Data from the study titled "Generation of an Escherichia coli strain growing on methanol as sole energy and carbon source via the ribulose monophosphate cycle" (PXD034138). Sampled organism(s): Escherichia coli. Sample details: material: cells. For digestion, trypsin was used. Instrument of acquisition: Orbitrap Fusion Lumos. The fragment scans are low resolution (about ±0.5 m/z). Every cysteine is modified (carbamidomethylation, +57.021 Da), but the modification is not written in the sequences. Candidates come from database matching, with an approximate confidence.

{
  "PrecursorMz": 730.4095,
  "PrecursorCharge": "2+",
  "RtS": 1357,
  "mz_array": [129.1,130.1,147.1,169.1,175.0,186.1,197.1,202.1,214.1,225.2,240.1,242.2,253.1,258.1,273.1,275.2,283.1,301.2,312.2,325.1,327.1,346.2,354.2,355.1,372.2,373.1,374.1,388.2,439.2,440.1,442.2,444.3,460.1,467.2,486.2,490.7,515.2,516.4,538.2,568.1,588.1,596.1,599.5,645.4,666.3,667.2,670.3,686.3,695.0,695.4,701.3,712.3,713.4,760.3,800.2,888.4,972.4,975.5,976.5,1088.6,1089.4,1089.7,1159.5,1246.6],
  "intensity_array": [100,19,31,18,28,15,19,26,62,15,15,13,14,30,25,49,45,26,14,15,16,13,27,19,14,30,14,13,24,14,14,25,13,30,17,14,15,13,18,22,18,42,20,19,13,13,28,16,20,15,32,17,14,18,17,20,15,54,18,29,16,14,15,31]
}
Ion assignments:
- y1, 147.1
- y2, 275.2
- y3, 388.2
- y4, 516.4
- y5, 645.4
- y6, 760.3
- y7, 888.4
- y8, 975.5
- y9, 1088.6
- y10, 1159.5
- y11, 1246.6
- b2, 214.1
- b3, 301.2
- b4, 372.2
- y1-18, 129.1
- y2-17, 258.1
- b2-17, 197.1
- b3-18, 283.1
- b4-18, 354.2
- b5-18, 467.2
- a2, 186.1
- a3, 273.1
- y8+i, 976.5
Peptide candidates:
1) VNSALSKDEQIKK (99%)
Molecular formula: C62H110N18O22 | Mass error: +0.2 ppm | Share of listed intensity explained: 48% | Backbone bonds with an ion: 11 of 12 | From protein: Outer membrane lipoprotein DolP (dolP, P64598) | Protein positions: 54-66 | Measured neutral mass: 1458.804 Da | Stretches of unproven order: V1-N2